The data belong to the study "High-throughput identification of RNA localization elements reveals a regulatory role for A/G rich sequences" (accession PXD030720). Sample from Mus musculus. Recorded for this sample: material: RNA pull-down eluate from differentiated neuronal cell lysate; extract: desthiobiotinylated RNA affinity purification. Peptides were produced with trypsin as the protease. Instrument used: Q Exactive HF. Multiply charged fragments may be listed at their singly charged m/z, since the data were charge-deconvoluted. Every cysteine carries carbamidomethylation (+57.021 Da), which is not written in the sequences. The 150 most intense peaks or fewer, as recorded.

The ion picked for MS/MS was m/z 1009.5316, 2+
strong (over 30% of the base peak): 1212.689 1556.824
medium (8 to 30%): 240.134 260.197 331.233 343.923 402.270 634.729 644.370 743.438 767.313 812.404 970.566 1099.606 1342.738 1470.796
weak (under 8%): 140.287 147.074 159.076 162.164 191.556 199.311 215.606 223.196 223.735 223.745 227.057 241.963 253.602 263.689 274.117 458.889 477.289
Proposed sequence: GTVGFSGAELENLVNQAALK, probability 99%
PTMs: none
Theoretical neutral mass: 2017.0480 Da
Intensity explained: 63%
Cleavages seen: 10 of 19
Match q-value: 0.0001
Taxon: Mus musculus
Measured neutral mass: 2017.049 Da
Residues whose order the peaks leave open: G1-T2, V3-F5, S6-E9, N12-L13, N15-Q16, L19-K20
Interpreted peaks: 159.08 b2, 240.13 b3-H2O, 260.20 y2, 331.23 y3, 402.27 y4, 644.37 y6, 743.44 y7, 970.57 y9, 1099.61 y10, 1212.69 y11, 1556.82 y15